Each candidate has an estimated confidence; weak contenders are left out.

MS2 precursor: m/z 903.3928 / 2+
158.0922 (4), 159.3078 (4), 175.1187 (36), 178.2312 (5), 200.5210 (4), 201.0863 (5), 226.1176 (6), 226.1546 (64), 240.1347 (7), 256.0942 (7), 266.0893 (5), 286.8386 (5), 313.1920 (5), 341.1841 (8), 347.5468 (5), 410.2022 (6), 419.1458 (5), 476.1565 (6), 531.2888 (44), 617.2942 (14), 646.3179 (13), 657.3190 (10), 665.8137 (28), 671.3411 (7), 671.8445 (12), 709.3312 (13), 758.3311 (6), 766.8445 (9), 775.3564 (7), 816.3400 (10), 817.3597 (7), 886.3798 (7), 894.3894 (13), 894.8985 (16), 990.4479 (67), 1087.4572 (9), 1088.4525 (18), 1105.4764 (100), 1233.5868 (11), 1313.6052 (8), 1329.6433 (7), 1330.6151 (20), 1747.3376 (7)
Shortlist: {"GTDDSPKN[+0.9840]SQEDLQDR": "99%"}
Modifications: deamidation on N8
Molecular formula: C70H112N22O34
Matched intensity: 81%
Cleavages seen: 10 of 15
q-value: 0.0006
Order not shown by the fragments: G1-D3, S9-Q10, L13-D15
Ions assigned: y1 (175.1187) | y4 (531.2888) | y5 (646.3179) | y6 (775.3564) | y8 (990.4479) | y9 (1105.4764) | y10++ (617.2942) | y11 (1330.6151) | y11++ (665.8137) | y12++ (709.3312) | y13++ (766.8445) | b5 (476.1565) | b8 (816.3400) | y1-NH3 (158.0922) | y6-NH3 (758.3311) | y7-NH3 (886.3798) | y9-H2O (1087.4572) | y9-NH3 (1088.4525) | y11-NH3 (1313.6052) | b3-H2O (256.0942) | p-H2O++ (894.3894) | internal-PK (226.1546) | internal-PKN[+0.9840] (341.1841) | p-H2O++ iso1 (894.8985)

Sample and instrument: Sample source (organism): Mus musculus. The sample: strain: C57; material: sensorimotor cortex homogenate; treatment: alpha-synuclein preformed fibrils; time: 3 months post-injection; extract: phosphopeptide enrichment (PolyMAC). The digesting enzyme was trypsin. Spectra were acquired by HCD fragmentation; the instrument was Orbitrap Fusion Lumos.